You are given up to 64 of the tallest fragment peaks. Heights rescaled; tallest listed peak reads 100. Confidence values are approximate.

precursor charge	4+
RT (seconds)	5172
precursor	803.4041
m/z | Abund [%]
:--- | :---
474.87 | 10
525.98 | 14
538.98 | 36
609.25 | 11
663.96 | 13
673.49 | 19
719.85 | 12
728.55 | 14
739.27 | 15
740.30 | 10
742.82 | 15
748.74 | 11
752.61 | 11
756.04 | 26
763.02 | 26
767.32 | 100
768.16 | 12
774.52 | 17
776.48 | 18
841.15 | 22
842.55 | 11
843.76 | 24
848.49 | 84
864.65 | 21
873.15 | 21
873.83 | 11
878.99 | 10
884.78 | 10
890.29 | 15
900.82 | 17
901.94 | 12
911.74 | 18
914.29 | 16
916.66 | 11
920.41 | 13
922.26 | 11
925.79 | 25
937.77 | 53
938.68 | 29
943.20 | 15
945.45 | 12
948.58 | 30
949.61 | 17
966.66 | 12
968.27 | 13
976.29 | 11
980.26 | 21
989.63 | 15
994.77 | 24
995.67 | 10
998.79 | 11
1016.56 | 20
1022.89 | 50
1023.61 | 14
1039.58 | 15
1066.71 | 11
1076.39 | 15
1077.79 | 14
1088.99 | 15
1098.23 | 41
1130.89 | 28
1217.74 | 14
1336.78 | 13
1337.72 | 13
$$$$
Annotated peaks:
b9^2 538.98
y6 673.49
y7 774.52
y15^2 864.65
y8 937.77
y8 M+1 938.68
y17^2 994.77
b17^2 1039.58
b9 1076.39
b11 1336.78
b11 M+1 1337.72
Best candidate: (+27.99)-RMPITYDNGFLFIHTDKPVYTPDQSVK
Est. probability: 35%
Runners-up: another sequence or form, probability 65%
Measured neutral mass: 3209.587 Da

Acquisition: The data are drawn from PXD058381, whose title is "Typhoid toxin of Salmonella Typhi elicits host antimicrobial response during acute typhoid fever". Species sampled: Homo sapiens. Sample conditions: material: blood plasma, immunodepleted of 14 abundant proteins. Proteins were subjected to digestion with trypsin. Fragmentation: CID; instrument: LTQ Orbitrap Elite. Low-resolution MS/MS; allow 0.5 m/z on fragment masses.